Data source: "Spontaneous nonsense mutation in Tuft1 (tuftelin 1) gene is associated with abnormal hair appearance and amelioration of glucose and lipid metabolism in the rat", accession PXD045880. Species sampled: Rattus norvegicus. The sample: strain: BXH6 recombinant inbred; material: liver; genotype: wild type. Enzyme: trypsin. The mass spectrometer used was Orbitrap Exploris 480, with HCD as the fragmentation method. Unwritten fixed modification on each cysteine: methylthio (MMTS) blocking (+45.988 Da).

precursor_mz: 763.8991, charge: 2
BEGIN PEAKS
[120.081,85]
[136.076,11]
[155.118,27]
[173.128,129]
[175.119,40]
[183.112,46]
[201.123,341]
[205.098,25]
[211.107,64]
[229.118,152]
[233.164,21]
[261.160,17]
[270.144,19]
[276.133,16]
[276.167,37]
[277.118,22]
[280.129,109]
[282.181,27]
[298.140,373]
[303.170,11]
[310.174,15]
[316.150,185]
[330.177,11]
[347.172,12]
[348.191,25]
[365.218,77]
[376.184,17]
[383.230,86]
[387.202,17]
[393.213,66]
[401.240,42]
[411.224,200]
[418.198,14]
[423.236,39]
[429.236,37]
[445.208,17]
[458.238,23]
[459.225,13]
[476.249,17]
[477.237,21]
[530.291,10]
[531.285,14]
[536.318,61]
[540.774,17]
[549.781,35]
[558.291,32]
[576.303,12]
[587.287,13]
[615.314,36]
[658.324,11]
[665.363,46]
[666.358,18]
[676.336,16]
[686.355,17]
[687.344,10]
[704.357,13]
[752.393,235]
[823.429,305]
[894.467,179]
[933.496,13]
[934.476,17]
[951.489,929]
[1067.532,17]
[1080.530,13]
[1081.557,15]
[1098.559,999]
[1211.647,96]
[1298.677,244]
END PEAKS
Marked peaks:
175.119	y1 +R
276.167	y2 +T
423.236	y3 +F
536.318	y4 +L
665.363	y5 +E
752.393	y6 +S
823.429	y7 +A
894.467	y8 +A
951.489	y9 +G
476.249	y9^2
1098.559	y10 +F
549.781	y10^2
1211.647	y11 +I
1298.677	y12 +S
229.118	b2 +EV
316.150	b3 +S
429.236	b4 +I
576.303	b5 +F
704.357	b7 +GA
540.774	y10-H2O^2
211.107	b2-H2O
298.140	b3-H2O
411.224	b4-H2O
558.291	b5-H2O
615.314	b6-H2O
686.355	b7-H2O
201.123	a2
401.240	a4
205.098	internal FG
233.164	internal IF-CO
261.160	internal IF
276.133	internal FGA
347.172	internal FGAA
348.191	internal SIF
477.237	internal SELF
120.081	imm(F)
Hits:
* EVSIFGAASELFTR (prob. 99%)
Modified residues: none; Molecular formula: C69H107N17O22; Calculated mass: 1525.7777 Da; Share of listed intensity explained: 84%; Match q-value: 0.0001; Protein: Hydroxymethylglutaryl-CoA lyase, mitochondrial (Hmgcl, P97519); Residues: 123-136; Neutral mass: 1525.784 Da